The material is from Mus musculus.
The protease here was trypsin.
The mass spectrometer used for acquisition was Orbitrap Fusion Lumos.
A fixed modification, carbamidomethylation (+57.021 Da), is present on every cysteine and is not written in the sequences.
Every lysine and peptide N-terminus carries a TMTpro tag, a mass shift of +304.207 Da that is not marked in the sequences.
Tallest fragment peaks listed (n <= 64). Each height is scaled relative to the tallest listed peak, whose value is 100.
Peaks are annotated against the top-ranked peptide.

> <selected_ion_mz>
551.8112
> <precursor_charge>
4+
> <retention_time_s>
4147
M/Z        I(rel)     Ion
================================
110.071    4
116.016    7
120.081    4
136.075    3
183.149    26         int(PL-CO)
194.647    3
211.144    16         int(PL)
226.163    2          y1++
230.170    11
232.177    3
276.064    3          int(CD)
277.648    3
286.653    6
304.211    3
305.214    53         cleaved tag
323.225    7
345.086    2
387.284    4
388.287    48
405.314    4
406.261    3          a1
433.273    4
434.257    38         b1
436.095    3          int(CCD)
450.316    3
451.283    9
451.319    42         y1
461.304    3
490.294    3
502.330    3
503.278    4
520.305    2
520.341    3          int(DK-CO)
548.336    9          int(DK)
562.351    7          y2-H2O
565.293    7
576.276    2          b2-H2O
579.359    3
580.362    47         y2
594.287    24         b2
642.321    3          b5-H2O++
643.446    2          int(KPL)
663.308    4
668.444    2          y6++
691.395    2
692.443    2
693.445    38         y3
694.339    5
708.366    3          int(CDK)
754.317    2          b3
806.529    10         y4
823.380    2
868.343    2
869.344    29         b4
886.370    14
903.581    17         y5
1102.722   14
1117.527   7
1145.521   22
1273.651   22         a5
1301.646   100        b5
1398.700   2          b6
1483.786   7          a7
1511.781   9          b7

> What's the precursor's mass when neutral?
2203.216 Da, calculated as (m/z − 1.00728) × 4.

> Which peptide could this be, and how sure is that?
ECCDKPLLEK
Confidence: 99%

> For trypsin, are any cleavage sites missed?
There are none.